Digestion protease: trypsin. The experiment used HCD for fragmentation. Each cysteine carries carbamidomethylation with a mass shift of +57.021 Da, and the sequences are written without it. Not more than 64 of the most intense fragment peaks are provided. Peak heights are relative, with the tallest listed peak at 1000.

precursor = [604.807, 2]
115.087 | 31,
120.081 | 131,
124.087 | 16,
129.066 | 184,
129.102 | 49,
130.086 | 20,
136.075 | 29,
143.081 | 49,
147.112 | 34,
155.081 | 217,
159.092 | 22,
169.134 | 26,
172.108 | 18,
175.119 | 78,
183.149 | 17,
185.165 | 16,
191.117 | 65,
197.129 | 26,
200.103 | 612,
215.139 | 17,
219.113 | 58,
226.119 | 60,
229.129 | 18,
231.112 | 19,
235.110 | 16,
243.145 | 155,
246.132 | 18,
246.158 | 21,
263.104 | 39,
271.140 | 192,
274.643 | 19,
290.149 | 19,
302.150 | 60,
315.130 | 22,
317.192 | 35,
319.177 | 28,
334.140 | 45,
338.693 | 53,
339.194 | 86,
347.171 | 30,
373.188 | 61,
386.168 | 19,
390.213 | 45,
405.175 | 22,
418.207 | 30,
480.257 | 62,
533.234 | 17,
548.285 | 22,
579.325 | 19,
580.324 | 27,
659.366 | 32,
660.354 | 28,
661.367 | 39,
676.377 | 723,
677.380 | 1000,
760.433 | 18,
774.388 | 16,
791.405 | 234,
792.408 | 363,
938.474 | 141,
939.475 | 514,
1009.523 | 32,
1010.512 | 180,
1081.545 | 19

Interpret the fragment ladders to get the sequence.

Neutral mass 1207.599 Da (precursor m/z 604.807, 2+).

Starting from water plus a proton (19.018), the y series reads from the C-terminus:
y1 175.119: +156.101 = R
y2 246.158: +71.039 = A
y4 480.257: +234.099 = tentatively A + Y, or F + S, or H + P, order unknown
y5 579.325: +99.068 = V
y6 676.377: +97.052 = P
y7 791.405: +115.028 = D
y8 938.474: +147.069 = F
From the final y ion to the whole peptide (MH+): 270.13 = tentatively N + R, order unknown

b series from the N-terminal end, starting value H+ (1.007):
b 129.066: +128.059 = tentatively Q, or A + G, order unknown
b 200.103: +71.037 = A
b 271.140: +71.037 = A
b 418.207: +147.067 = F
b 533.234: +115.027 = D

Reading, N- to C-terminus: <gap 128.059>AAFDPV<gap 234.099>AR (unresolved stretches are given as masses).

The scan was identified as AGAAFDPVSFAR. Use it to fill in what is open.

128.059 = AG (calculated 128.059)
234.099 = SF (calculated 234.100)
Calculated mass 1207.599 Da; observed 1207.599 Da.

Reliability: 0.99
What each peak is: int(AA-CO) = 115.09, imm F = 120.08, b2 = 129.07, int(AA) = 143.08, int(PV-CO) = 169.13, a3 = 172.11, y1 = 175.12, int(AF-CO) = 191.12, int(PV) = 197.13, b3 = 200.10, int(AF) = 219.11, y2-NH3 = 229.13, int(SF) = 235.11, a4 = 243.15, y2 = 246.16, int(FD) = 263.10, b4 = 271.14, int(AAF) = 290.15, int(AFD) = 334.14, y6²⁺ = 338.69, int(GAAF) = 347.17, a5 = 390.21, int(AAFD) = 405.18, b5 = 418.21, y4 = 480.26, b6 = 533.23, y5 = 579.33, y6 = 676.38, y7 = 791.41, y8 = 938.47